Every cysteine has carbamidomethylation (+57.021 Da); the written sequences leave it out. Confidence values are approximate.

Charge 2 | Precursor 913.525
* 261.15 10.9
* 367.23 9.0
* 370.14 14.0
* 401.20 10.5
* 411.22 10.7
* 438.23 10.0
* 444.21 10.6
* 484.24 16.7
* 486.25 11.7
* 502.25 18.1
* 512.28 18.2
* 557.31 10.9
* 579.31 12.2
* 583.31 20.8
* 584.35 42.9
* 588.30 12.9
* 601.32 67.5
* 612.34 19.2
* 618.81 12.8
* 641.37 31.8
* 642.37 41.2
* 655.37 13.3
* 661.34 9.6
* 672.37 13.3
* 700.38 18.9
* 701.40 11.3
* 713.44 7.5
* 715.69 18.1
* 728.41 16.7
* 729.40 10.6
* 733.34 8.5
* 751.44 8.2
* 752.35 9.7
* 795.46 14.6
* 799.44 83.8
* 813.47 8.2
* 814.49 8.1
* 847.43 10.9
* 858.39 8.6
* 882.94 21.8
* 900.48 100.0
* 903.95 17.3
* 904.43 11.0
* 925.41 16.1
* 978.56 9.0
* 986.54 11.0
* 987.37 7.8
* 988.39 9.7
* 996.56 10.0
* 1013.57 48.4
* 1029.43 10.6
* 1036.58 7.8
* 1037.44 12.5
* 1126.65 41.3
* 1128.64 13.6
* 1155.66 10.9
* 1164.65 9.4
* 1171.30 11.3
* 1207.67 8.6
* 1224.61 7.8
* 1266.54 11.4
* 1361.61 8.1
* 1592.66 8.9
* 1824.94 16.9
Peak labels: 484.24 (b5-H2O), 502.25 (b5), 583.31 (b6-H2O), 584.35 (y5), 601.32 (b6), 641.37 (y6), 700.38 (b7), 795.46 (b8-H2O), 799.44 (y8), 813.47 (b8), 900.48 (y9), 1013.57 (y10), 1126.65 (y11)
Peptide: TLTADVVLLTASGPALQR (very strong, 99%)
Mods: none; Elemental formula: C80H140N22O26; Monoisotopic mass: 1825.0309 Da; Bonds covered: 8 of 17; Source protein: L-amino-acid oxidase (Il4i1, O09046); Location: 309-326

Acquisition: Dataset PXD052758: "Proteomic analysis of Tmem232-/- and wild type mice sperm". Sample organism: Mus musculus. Sample conditions: material: sperm from caudal epididymis; time: 8 weeks old; multiplexed genotypes: Tmem232 knockout and wild type. Proteins were subjected to digestion with trypsin. Run on timsTOF Pro. Fragments with a clear isotope pattern were recalculated as singly charged ions.